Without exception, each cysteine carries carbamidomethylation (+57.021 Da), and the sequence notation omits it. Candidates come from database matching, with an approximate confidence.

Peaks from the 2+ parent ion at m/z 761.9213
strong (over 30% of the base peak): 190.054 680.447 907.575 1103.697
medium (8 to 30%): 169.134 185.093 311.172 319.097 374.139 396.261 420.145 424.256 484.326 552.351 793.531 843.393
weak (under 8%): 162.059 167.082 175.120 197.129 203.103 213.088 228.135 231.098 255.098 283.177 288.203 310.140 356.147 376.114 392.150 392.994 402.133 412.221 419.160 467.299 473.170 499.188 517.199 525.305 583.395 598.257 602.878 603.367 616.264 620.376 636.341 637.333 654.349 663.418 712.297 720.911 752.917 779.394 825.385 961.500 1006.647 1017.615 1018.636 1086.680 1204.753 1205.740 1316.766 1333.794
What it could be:
1. [+43.0058]-M[+15.9949]QTPVNIPVPVLR	90%
Formula: C67H115N19O19S | Calculated mass: 1521.8337 Da | Mass error: -3.7 ppm | Bond coverage: 10 of 12 | Source protein: Gem-associated protein 7 (GEMIN7, Q9H840) | Protein positions: 1-13 | Species: Homo sapiens | Order taken from the database: M1-Q2, P10-V11
Annotation: 169.134 -> PV-CO internal | 175.120 -> y_1 | 197.129 -> PV internal | 228.135 -> NI internal | 288.203 -> y_2 | 311.172 -> PVN internal | 412.221 -> TPVN internal | 424.256 -> PVNI internal | 467.299 -> y_4-NH3 | 484.326 -> y_4 | 552.351 -> y_10^2 | 583.395 -> y_5 | 602.878 -> y_11^2 | 620.376 -> PVNIPV internal | 663.418 -> y_6-NH3 | 680.447 -> y_6 | 752.917 -> precursor-H2O^2 | 793.531 -> y_7 | 825.385 -> b_7-H2O | 907.575 -> y_8 | 1006.647 -> y_9 | 1086.680 -> y_10-NH3 | 1103.697 -> y_10 | 1204.753 -> y_11

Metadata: Organism of origin: Homo sapiens. Digestion of the proteins employed trypsin. Fragmentation = HCD.